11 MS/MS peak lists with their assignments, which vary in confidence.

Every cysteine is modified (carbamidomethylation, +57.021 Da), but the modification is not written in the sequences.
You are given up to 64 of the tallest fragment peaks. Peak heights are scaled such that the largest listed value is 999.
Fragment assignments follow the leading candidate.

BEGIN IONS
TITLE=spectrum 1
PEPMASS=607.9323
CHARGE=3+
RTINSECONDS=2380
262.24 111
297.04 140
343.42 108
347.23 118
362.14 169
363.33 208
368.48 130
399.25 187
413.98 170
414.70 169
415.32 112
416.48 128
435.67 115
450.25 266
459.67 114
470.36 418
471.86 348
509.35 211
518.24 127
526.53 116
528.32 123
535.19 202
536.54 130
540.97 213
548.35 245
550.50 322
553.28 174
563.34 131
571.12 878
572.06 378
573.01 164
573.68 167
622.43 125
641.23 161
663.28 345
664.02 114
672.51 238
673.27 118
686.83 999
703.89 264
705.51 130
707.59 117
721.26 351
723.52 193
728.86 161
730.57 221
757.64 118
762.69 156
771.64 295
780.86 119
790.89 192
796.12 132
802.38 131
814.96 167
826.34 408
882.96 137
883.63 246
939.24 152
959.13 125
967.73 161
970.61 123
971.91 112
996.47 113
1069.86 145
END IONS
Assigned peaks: 262.24 [y2]; 363.33 [y3]; 413.98 [b7 2+]; 450.25 [y4]; 470.36 [b8 2+]; 550.50 [b9 2+]; 563.34 [y5]; 663.28 [b6]; 686.83 [b11 2+]; 721.26 [b12-H2O 2+]; 723.52 [y6]; 730.57 [b12 2+]; 780.86 [b13 2+]; 826.34 [b7]; 883.63 [y7]; 996.47 [y8]
Likeliest peptide: HSYSGMYLCCLSTSR (high)
Matched intensity: 35%
Backbone bonds with an ion: 8 of 14
Observed mass: 1820.775 Da

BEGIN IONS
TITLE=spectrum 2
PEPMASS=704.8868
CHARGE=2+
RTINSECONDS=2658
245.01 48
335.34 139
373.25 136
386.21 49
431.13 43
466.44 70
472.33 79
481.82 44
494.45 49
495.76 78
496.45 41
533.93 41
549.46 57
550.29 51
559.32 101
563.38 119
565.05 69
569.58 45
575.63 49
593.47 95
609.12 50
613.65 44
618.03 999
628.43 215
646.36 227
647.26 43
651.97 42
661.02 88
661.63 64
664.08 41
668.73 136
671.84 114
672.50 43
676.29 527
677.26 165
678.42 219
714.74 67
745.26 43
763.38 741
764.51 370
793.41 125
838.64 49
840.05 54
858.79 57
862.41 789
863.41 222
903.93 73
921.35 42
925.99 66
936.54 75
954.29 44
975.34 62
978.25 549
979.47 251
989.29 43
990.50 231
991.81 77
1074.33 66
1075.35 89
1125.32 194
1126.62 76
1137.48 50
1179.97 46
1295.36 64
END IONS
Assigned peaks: 373.25 [y7-H2O 2+]; 495.76 [y9 2+]; 618.03 [y11 2+ or b12 2+]; 628.43 [b6-H2O]; 646.36 [b6]; 647.26 [b6 M+1]; 676.29 [y6]; 677.26 [y6 M+1]; 745.26 [y7-H2O]; 763.38 [y7]; 764.51 [y7 M+1]; 862.41 [y8]; 863.41 [y8 M+1]; 990.50 [y9]; 1137.48 [y10]
Likeliest peptide: SSPFKVSPLSFGR (high)
Matched intensity: 53%
Backbone bonds with an ion: 5 of 12
Observed mass: 1407.759 Da

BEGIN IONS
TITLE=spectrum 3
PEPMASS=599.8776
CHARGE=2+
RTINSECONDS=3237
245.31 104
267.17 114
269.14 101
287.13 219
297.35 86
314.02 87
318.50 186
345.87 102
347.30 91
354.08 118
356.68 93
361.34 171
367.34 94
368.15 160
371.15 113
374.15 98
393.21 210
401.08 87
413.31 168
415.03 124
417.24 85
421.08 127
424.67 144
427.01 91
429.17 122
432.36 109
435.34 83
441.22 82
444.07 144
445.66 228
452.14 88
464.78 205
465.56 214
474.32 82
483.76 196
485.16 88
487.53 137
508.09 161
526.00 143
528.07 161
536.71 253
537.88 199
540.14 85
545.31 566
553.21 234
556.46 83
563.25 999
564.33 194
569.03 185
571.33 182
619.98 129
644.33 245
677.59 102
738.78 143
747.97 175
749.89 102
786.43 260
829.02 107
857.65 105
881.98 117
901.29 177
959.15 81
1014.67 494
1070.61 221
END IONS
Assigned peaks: 413.31 [b4]; 786.43 [y7]; 1014.67 [y9]
Likeliest peptide: AILDDLLKLGK (fairly high)
Matched intensity: 9%
Backbone bonds with an ion: 2 of 10
Observed mass: 1197.741 Da

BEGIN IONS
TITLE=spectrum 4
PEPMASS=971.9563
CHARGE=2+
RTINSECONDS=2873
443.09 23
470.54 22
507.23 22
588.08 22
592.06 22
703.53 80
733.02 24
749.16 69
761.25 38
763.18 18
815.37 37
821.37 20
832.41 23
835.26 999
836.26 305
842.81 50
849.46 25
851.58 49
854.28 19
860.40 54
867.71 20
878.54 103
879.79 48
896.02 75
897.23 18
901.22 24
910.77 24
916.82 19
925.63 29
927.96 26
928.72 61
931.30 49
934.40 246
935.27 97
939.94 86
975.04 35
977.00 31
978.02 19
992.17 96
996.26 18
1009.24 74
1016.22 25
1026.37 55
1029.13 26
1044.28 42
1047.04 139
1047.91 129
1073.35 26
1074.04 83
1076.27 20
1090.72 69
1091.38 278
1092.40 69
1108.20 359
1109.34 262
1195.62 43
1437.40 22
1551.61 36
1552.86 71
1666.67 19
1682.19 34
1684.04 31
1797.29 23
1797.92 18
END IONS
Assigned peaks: 592.06 [a5]; 749.16 [b6]; 835.26 [y7]; 836.26 [y7 M+1]; 896.02 [b7]; 934.40 [y8]; 935.27 [y8 M+1]; 992.17 [b8-NH3]; 1009.24 [b8]; 1047.04 [y9]; 1091.38 [b9-NH3]; 1092.40 [b9-NH3 M+1]; 1108.20 [b9]; 1109.34 [b9 M+1]; 1551.61 [y13]
Likeliest peptide: LMM[Oxidation]NNEFIVPMTEETK (medium) or LM[Oxidation]MNNEFIVPMTEETK (very low)
Observed mass: 1941.898 Da

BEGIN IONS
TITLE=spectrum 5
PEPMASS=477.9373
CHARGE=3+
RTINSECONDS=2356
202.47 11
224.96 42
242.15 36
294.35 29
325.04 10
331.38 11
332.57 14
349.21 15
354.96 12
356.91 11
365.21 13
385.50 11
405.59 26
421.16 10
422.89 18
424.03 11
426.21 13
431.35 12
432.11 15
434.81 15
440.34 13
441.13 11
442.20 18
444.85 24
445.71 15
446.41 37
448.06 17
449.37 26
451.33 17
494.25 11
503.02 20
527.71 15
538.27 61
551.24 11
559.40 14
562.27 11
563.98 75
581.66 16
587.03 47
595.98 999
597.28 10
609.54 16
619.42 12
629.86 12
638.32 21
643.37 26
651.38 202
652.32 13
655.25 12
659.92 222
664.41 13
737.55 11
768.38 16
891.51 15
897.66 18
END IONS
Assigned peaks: 224.96 [b2-NH3]; 242.15 [b2]; 294.35 [y2]; 446.41 [y7 2+]; 503.02 [y8 2+]; 538.27 [y9 2+]; 587.03 [y10-H2O 2+]; 595.98 [y10 2+]; 638.32 [b6-NH3]; 643.37 [b11 2+]; 659.92 [y11 2+]
Likeliest peptide: LQDAINILKEM[Oxidation]K (high)
Matched intensity: 64%
Backbone bonds with an ion: 7 of 11
Observed mass: 1430.790 Da

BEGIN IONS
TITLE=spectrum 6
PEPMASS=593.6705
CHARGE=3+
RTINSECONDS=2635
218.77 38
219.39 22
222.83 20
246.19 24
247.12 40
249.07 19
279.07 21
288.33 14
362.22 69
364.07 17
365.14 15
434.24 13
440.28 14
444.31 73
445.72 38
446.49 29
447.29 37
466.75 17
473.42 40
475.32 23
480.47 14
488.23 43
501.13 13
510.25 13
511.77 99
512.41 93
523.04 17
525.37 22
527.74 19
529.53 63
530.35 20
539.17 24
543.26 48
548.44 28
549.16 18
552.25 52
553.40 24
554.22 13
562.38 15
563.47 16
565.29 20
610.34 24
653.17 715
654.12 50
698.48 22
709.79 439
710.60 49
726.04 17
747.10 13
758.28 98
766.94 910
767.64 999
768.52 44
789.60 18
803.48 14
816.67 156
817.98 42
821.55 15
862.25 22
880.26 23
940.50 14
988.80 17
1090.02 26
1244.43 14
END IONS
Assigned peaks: 247.12 [b2]; 362.22 [b3]; 444.31 [y3]; 447.29 [a4]; 473.42 [y12 3+]; 475.32 [b4]; 511.77 [b9 2+ or y13 3+]; 610.34 [a5]; 653.17 [y11 2+]; 709.79 [y12 2+]; 758.28 [y13-H2O 2+ or y13-NH3 2+]; 766.94 [y13 2+]; 816.67 [y14 2+]
Likeliest peptide: FVDLYGAQKVVDRLR (high)
Matched intensity: 54%
Backbone bonds with an ion: 5 of 14
Observed mass: 1777.990 Da

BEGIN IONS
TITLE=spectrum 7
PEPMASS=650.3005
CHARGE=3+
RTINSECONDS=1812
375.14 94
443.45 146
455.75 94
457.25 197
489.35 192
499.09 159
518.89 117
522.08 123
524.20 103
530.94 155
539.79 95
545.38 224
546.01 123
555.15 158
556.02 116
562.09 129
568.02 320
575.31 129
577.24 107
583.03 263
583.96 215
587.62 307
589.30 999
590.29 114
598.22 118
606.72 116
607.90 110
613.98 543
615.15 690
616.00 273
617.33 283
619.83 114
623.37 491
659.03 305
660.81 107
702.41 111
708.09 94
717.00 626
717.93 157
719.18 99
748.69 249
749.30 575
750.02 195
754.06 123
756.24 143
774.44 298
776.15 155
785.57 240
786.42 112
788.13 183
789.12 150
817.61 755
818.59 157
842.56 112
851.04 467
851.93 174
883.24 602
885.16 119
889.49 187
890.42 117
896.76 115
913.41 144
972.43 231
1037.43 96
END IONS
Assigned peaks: 375.14 [y3]; 457.25 [b8 2+]; 489.35 [y4]; 518.89 [y9 2+]; 530.94 [b9 2+]; 587.62 [y10 2+]; 589.30 [y15 3+]; 749.30 [y13 2+]; 774.44 [y7]; 788.13 [b14 2+]; 817.61 [y14 2+]; 883.24 [y15 2+]; 889.49 [y8]; 890.42 [y8 M+1]; 913.41 [b8]
Likeliest peptide: AIMHHEGHM[Oxidation]DDGLNLSR (high)
Matched intensity: 34%
Backbone bonds with an ion: 9 of 16
Observed mass: 1947.880 Da

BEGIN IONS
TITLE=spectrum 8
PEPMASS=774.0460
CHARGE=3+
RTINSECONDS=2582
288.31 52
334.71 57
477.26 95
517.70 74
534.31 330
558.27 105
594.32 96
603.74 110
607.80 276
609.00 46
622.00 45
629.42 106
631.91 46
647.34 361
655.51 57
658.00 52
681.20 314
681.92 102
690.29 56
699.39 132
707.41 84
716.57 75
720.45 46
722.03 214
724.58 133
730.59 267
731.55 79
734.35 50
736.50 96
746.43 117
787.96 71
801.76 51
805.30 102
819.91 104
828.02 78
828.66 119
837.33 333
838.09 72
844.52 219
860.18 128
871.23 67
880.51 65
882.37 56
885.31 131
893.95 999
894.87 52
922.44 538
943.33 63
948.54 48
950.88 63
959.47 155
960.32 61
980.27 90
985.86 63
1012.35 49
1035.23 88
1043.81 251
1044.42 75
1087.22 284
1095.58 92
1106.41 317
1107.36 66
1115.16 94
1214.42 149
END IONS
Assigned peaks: 477.26 [y5]; 534.31 [y6]; 558.27 [b10 2+]; 594.32 [y12-H2O 2+]; 603.74 [y12 2+]; 607.80 [b11 2+]; 629.42 [y7-H2O]; 647.34 [y7]; 681.20 [b12 2+]; 722.03 [b13-H2O 2+]; 730.59 [b13 2+]; 746.43 [y8]; 787.96 [b14 2+]; 837.33 [b15 2+]; 860.18 [y9]; 893.95 [b16 2+]; 922.44 [b17 2+]; 950.88 [b18 2+]; 959.47 [y10]; 960.32 [y10 M+1]; 1043.81 [b20 2+]; 1106.41 [y11]; 1107.36 [y11 M+1]; 1214.42 [b11]
Likeliest peptide: ALGM[Oxidation]HETVMEVM[Oxidation]VNVLGGGESK (low) or ALGMHETVM[Oxidation]EVM[Oxidation]VNVLGGGESK (low)
Observed mass: 2319.116 Da

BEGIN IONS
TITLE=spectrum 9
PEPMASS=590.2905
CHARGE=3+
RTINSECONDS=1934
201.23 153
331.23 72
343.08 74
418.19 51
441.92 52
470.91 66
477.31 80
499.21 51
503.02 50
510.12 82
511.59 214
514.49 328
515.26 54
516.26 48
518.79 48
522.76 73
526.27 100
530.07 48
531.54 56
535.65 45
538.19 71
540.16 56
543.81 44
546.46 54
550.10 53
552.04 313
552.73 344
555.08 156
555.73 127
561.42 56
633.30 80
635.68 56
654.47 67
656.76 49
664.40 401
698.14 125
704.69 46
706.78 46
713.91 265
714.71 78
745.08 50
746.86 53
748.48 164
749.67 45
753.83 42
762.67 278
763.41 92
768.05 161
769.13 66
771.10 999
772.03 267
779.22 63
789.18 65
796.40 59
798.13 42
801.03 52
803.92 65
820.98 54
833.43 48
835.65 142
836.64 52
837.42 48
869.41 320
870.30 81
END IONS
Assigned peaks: 331.23 [y3]; 418.19 [y4]; 555.08 [b8 2+]; 748.48 [y12-H2O 2+]; 835.65 [y13 2+]
Likeliest peptide: VRCFFRNENQSPSK (low)
Observed mass: 1767.850 Da

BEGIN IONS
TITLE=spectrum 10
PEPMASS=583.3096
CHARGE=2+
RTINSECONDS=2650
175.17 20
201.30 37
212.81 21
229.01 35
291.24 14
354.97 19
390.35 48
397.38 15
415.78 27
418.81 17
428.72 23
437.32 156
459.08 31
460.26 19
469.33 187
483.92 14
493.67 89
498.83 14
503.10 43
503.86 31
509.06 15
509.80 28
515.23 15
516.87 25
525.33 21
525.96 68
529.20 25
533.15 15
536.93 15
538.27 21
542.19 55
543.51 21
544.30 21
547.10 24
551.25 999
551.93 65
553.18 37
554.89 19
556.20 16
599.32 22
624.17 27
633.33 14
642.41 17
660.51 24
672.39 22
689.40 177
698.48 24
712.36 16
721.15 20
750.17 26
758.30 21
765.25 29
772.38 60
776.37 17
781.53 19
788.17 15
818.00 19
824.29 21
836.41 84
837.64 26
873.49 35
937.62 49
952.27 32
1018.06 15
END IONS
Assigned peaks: 229.01 [b2]; 390.35 [y3]; 459.08 [b4-H2O]; 469.33 [y7 2+]; 525.96 [y8 2+]; 672.39 [y5-NH3]; 689.40 [y5]; 758.30 [b6-H2O]; 836.41 [y6]; 937.62 [y7]
Likeliest peptide: DITM[Oxidation]WLSKR (high)
Matched intensity: 23%
Backbone bonds with an ion: 5 of 8
Observed mass: 1164.605 Da

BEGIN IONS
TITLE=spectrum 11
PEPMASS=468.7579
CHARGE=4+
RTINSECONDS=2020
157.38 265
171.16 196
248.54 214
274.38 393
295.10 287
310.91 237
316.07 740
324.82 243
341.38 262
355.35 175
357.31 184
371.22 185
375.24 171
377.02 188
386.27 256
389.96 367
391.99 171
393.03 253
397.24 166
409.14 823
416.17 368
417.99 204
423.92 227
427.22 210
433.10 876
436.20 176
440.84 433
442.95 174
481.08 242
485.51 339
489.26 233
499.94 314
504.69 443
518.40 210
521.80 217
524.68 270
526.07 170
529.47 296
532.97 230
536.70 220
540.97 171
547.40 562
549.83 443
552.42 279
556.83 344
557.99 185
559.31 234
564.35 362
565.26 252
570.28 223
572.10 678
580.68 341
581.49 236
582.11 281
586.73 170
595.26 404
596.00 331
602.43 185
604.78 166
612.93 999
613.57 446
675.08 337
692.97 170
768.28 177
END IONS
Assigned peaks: 274.38 [y5 2+]; 324.82 [b5 2+]; 357.31 [b3]; 409.14 [y11 3+]; 485.51 [b4]; 504.69 [b13 3+]; 547.40 [y5]; 564.35 [y10 2+]; 595.26 [b10 2+]; 612.93 [y11 2+]
Likeliest peptide: RLSKYPSENLHDAITK (fairly high)
Matched intensity: 24%
Backbone bonds with an ion: 7 of 15
Observed mass: 1871.002 Da

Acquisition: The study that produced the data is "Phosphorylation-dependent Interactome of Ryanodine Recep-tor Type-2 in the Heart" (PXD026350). The sample comes from Mus musculus. The study maps proteins that bind the cardiac ryanodine receptor RyR2 in mouse ventricles and asks how phosphorylation at serine 2814 changes these interactions. Wild-type ventricular lysates were pulled down with anti-RyR2 antibody, IgG isotype control or beads only. Parallel anti-RyR2 pull-downs were done from wild-type, S2814A (non-phosphorylatable) and S2814D (phosphomimetic) knock-in mice. Recorded for this sample: material: heart ventricle lysate. The digest was prepared with trypsin. MS2 spectra: CID, acquired on LTQ Orbitrap Discovery. Fragment tolerance: 0.5 m/z.